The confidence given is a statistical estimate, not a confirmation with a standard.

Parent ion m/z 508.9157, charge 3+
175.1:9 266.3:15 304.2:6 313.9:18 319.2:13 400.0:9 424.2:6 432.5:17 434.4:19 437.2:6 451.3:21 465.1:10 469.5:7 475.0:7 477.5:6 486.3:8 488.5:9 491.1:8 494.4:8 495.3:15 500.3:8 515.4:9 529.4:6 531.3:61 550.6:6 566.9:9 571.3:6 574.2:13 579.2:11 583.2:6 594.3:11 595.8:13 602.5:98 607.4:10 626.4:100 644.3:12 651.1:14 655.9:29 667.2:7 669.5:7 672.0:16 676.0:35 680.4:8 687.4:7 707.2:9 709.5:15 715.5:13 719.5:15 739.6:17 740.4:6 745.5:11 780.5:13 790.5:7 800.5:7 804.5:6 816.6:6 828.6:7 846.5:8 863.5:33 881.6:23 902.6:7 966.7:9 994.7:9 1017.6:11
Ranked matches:
1. SSFGEDYLPEKPR (confident, 99%)
Modified residues: none | Chemical formula: C68H101N17O23 | Monoisotopic mass: 1523.7256 Da | Observed mass: 1523.725 Da | Order not shown by the fragments: S2-F3, K11-R13
Interpreted peaks: 175.1 -> y1 or b2, 304.2 -> b3-H2O, 313.9 -> y5^2+, 400.0 -> y3, 500.3 -> y8-H2O^2+, 529.4 -> y4, 574.2 -> y9^2+, 602.5 -> y10^2+, 626.4 -> y5, 676.0 -> y11^2+ or b12^2+, 719.5 -> y12^2+, 739.6 -> y6, 902.6 -> y7, 1017.6 -> y8

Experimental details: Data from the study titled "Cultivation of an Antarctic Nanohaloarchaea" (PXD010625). Sample conditions: run type: fraction series; organism: Candidatus Nanohaloarchaeum antarcticus with Halorubrum lacusprofundi (enrichment co-culture); material: cells (whole cell protein extract); extract: SDS-PAGE gel slice, in-gel trypsin digest; fraction: gel slice 175-315 kDa. The digestion used trypsin. Source instrument: Orbitrap Fusion Lumos. Fragment masses are of low resolution, good to about 0.5 m/z.